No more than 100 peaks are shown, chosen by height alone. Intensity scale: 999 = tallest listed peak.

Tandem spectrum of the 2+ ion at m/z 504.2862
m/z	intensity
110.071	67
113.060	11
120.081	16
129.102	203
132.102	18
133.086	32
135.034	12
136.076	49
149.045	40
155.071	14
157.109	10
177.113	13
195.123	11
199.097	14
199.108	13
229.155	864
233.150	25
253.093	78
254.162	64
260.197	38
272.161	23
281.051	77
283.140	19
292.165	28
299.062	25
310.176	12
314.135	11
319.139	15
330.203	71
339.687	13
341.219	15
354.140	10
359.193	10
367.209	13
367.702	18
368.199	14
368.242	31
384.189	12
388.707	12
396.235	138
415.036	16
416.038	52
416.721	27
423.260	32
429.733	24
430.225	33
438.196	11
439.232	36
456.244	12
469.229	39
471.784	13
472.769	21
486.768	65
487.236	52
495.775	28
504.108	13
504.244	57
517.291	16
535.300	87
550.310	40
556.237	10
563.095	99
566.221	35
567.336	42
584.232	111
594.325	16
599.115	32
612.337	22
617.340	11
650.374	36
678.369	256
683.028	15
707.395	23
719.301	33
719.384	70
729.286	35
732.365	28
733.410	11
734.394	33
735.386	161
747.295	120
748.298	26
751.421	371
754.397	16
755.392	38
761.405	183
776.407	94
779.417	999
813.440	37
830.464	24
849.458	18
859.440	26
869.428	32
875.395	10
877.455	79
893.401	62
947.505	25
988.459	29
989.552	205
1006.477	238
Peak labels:
132.102  y1
199.108  TP internal
229.155  y2
254.162  b2
283.140  PGQ internal
330.203  y3
339.687  b7^2
368.242  a4
384.189  PGQT internal
396.235  b4
429.733  b9-18^2
430.225  b9-17^2
495.775  p-17^2
550.310  b6
594.325  y6-18
612.337  y6
650.374  a7
678.369  b7
751.421  a8
761.405  b8-18
779.417  b8
859.440  b9-17
Best match: RPAAPGQTPL
Match confidence: 99%
Not ruled out: -
Precursor mass error: +1.9 ppm; Bonds covered: 6 of 9; From protein: Proline-rich nuclear receptor coactivator 1 (PNRC1, Q12796); Protein's organism: Homo sapiens; Precursor neutral mass: 1006.558 Da; Order not shown by the fragments: R1-P2, P5-G6
Likely interfering peptide: RPPPSPSGTL, charge 2, m/z 504.78; its peaks: y2 233.150, b5 535.300, b7 719.384, y8 755.392, b8 776.407, b9 877.455

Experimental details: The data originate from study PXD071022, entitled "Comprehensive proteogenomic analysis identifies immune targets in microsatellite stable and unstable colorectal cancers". The sample was obtained from Homo sapiens. Sample conditions: material: primary tumor tissue (colon); clinical group: colorectal adenocarcinoma; extract: HLA class I peptides (W6/32 immunoprecipitation). The peptides were not produced by a protease digestion step. Instrument used: Orbitrap Ascend.